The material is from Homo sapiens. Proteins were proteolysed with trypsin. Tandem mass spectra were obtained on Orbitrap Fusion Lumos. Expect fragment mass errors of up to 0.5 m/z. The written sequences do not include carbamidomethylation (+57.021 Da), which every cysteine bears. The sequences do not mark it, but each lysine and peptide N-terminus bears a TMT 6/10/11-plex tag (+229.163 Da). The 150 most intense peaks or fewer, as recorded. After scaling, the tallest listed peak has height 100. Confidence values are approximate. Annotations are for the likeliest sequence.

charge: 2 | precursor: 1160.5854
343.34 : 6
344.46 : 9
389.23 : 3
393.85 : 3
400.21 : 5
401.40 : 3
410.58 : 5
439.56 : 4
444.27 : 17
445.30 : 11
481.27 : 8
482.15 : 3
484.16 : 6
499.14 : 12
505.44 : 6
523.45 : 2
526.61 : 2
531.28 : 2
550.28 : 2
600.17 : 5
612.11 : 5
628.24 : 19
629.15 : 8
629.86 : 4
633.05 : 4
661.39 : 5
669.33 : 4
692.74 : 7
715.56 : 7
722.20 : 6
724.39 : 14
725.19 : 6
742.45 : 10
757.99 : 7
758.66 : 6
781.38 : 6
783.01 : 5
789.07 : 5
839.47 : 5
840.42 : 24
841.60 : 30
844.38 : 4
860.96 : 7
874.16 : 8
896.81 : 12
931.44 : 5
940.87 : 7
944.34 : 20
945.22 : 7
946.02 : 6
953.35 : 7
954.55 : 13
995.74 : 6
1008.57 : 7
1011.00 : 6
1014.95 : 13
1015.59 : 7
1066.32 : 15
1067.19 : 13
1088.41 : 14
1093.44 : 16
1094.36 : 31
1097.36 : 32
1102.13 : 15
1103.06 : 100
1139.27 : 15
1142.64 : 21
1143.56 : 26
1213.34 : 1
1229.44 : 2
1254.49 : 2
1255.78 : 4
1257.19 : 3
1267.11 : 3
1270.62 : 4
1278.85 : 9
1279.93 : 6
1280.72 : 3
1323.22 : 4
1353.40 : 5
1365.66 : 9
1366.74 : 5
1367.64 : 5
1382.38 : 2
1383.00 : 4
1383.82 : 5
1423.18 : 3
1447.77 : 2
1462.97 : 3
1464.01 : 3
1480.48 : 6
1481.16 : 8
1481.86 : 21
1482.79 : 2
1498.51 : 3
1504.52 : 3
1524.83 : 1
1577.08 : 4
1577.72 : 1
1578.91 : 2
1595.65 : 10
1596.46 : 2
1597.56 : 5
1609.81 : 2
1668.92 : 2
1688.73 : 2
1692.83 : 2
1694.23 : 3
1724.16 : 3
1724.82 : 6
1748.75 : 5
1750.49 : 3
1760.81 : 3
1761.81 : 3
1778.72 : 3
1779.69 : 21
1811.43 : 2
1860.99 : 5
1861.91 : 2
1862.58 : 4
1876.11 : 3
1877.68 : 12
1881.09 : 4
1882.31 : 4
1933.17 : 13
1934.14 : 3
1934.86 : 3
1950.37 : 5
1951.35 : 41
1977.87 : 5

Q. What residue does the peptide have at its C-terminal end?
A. R, that is, arginine.

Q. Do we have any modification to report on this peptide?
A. Yes. Modification(s): phosphorylation on S17.

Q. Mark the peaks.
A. 1254.49 y11; 1367.64 y12; 1595.65 y14; 1779.69 y16; 1977.87 y18; 343.34 b1; 444.27 b2; 840.42 b6; 953.35 b7; 1066.32 b8; 1278.85 b10; 1365.66 b11; 499.14 y5-H3PO4; 742.45 y7-H3PO4; 944.34 y9-H3PO4; 841.60 y16-H3PO4^2+; 1778.72 y17-H3PO4; 628.24 b4 or y6-H3PO4; 945.22 y9-H3PO4 isotope; 1279.93 b10 isotope; 1366.74 b11 isotope; 1596.46 y14 isotope

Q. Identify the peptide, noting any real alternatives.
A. LTPSPDIIVLSDNEASS[Phospho]PR
Chance of being right: 85%
Next best: LTPSPDIIVLSDNEAS[Phospho]SPR (10%)

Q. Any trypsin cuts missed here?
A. No site was missed.

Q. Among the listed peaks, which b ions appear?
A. b1, b2, b6, b7, b8, b10 and b11.